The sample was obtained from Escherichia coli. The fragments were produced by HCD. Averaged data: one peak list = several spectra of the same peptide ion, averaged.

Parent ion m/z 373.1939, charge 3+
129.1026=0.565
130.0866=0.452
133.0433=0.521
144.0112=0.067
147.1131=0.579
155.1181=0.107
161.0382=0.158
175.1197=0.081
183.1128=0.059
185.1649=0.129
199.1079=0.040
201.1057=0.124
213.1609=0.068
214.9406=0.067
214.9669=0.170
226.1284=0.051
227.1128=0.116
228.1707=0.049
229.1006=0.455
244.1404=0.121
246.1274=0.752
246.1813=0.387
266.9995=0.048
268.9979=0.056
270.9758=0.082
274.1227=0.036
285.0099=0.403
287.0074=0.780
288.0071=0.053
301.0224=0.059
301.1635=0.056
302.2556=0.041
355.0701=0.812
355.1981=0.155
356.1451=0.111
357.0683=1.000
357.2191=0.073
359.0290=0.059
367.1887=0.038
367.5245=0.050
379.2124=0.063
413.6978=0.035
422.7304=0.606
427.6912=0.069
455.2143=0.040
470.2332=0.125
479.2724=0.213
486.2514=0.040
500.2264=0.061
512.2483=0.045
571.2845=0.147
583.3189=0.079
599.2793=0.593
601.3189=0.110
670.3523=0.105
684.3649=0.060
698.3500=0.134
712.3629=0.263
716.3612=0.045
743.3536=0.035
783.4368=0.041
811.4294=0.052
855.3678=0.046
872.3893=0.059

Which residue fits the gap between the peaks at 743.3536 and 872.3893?
gap=129.0357; residue=glutamate (E); residue mass=129.0426

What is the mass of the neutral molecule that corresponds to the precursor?
1116.560 Da [(m/z − 1.00728) × 3].

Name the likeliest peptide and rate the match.
C(cam)LSRPEEVK (very high, 99%)

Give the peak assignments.
129.10: y1-H2O, 130.09: y1-NH3, 133.04: a1, 147.11: y1, 228.17: y2-H2O, 246.13: a2, 246.18: y2, 274.12: b2, 301.16: y5++, 356.15: internal-PEE, 357.22: y3-H2O, 367.19: precursor-H2O+++, 367.52: precursor-H2O+++ iso1, 379.21: y6++, 422.73: y7++, 427.69: b7-H2O++, 455.21: internal-PEEV, 470.23: internal-SRPE, 479.27: y8++, 486.25: y4-H2O, 500.23: b4-NH3, 512.25: internal-RPEE, 601.32: y5, 743.35: b6, 855.37: b7-NH3, 872.39: b7